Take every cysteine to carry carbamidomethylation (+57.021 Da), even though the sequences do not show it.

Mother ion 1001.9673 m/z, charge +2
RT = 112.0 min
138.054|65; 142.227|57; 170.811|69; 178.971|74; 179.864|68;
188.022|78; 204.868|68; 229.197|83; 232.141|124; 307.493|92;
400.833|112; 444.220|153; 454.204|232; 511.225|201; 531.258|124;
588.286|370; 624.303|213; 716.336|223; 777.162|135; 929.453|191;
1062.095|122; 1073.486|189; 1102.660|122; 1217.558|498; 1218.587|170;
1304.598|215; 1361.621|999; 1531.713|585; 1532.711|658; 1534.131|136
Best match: GGGGSGVGIGSGSGSGGVQGGGGQGR
ID confidence: 90%
Alternative assignments: -
Formula: C76H127N31O33
Monoisotopic mass: 2001.9213 Da
Explained intensity: 72%
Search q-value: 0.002
Observed mass: 2001.920 Da
Order taken from the database: G1-V7, G8-I9, G12-S15, G16-V18, G21-Q24, G25-R26
Peak labels: 232.141 [y2], 454.204 [b7-H2O], 511.225 [b8-H2O], 531.258 [y6], 588.286 [y7], 624.303 [b9-H2O], 716.336 [y8], 929.453 [y11], 1217.558 [y15], 1304.598 [y16], 1361.621 [y17], 1531.713 [y19], 1532.711 [y19 13C]

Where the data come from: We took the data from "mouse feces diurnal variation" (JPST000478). The sample: organism: Mus musculus; material: feces. Digestion: trypsin. Acquired on Q Exactive.